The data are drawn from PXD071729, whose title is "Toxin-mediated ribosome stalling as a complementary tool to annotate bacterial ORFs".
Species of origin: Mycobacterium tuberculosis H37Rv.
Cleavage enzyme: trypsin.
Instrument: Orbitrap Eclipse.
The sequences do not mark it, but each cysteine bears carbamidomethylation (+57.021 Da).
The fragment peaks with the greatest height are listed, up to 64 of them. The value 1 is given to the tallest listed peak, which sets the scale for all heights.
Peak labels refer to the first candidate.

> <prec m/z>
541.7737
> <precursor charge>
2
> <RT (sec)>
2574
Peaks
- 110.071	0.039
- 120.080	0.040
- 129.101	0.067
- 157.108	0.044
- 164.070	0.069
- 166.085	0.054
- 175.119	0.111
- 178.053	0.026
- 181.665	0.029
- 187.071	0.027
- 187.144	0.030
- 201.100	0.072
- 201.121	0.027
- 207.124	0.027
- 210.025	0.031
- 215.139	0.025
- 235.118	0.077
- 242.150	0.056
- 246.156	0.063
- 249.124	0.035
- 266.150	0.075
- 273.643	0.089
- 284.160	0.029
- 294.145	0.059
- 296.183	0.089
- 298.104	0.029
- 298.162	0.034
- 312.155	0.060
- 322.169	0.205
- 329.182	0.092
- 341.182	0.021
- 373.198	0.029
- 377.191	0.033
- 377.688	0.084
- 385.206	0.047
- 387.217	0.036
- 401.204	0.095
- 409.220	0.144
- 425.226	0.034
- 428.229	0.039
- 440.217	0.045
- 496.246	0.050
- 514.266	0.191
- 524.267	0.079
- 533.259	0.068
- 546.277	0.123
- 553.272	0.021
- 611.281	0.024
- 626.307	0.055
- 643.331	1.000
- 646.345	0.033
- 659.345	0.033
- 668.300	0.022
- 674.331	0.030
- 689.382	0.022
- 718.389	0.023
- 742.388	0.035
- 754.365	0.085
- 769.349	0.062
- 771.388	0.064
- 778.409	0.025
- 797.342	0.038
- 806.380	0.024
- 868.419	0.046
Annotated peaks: 110.07: imm(H), 157.11: y1-H2O, 175.12: y1, 201.12: internal SL, 207.12: internal PH-CO, 235.12: internal PH, 242.15: internal LQ, 246.16: y2, 273.64: y4++, 284.16: a3, 294.15: b3-H2O, 312.16: b3, 322.17: y5++, 329.18: internal SLQ, 377.69: y6-NH3++, 409.22: y3, 440.22: b4, 533.26: parent-NH3++, 546.28: y4, 626.31: y5-NH3, 643.33: y5, 674.33: b6, 754.37: y6-NH3, 771.39: y6
Interpretation: (-17.03)-QSLQPHYAR (99%)
Mods: cyclisation to pyroglutamate on the N-terminus
Calculated monoisotopic mass: 1081.5305 Da
Precursor error: +2.2 ppm
Intensity explained: 60%
Protein: Cyclopropane mycolic acid synthase MmaA2 (mmaA2, Q79FX6)
Residues: 226-234
Species: Mycobacterium tuberculosis